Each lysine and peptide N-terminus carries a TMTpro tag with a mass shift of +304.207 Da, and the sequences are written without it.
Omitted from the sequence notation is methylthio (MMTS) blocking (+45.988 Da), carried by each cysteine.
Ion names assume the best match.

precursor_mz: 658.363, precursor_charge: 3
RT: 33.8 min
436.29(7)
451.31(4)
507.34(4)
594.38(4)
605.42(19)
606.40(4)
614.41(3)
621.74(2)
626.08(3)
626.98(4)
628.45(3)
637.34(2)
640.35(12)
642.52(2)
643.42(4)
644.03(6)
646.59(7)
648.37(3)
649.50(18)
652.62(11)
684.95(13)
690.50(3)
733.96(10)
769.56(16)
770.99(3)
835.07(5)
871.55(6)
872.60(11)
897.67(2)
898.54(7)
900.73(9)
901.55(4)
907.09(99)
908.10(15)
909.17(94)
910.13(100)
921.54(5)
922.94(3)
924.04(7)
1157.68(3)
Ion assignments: 451.31: y1, 605.42: y3, 690.50: y11^2, 769.56: y13^2, 436.29: b1, 507.34: b2, 594.38: b3, 684.95: b11^2, 652.62: parent-H2O^3, 606.40: y3+i
Top candidate: MASSSGTATNRPGK
Posterior probability: 90%
Could also be: none
Monoisotopic mass: 1972.0657 Da
Matched intensity: 16%
Cleavages seen: 5 of 13
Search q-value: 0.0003
Protein: MAX gene-associated protein (MGA, Q8IWI9)
Protein positions: 1503-1516
Taxon: Homo sapiens
Precursor neutral mass: 1972.067 Da
Order not shown by the fragments: S4-R11, P12-G13

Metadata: Source organism: Homo sapiens. Sample details: strain: neuroblastoma cell line expressing inducible ALK-BirA*; material: cells; extract: streptavidin pull-down of biotinylated proteins. Digestion enzyme: trypsin. Spectra were acquired by CID fragmentation; the instrument was Orbitrap Fusion Lumos. Fragment m/z values are accurate only to about 0.5.